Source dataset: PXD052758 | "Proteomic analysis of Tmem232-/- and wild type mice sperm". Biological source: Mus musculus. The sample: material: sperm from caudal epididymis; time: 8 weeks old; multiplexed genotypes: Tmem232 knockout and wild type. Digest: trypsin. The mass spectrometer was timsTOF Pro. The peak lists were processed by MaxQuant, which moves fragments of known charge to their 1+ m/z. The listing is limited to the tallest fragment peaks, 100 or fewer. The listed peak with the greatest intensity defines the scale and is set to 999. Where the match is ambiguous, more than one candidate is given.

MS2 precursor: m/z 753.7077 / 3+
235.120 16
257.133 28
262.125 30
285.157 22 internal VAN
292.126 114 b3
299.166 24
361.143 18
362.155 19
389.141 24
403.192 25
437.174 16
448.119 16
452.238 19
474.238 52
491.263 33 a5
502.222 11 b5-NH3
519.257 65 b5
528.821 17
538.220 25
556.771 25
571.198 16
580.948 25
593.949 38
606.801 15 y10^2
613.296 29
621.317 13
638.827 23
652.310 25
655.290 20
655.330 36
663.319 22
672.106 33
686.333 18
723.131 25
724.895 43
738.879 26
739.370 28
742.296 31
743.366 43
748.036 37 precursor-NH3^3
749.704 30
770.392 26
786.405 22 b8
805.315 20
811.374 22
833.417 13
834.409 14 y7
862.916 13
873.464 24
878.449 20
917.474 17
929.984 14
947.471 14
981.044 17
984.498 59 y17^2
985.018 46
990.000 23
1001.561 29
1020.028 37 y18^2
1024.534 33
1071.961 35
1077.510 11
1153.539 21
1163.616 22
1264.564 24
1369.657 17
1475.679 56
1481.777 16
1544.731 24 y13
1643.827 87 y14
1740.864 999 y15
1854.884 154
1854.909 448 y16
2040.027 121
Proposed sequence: GYALNPVANFHLQN(deam)GAVMWR (weak); else GYALNPVANFHLQ(deam)NGAVMWR (very weak); else GYALNPVANFHLQNGAVMWR(cit) (very weak)
Same sequence; the site is what is uncertain.
Source protein: Malonyl-CoA decarboxylase, mitochondrial (Mlycd, Q99J39) | Position in protein: 412-431 | Observed mass: 2258.101 Da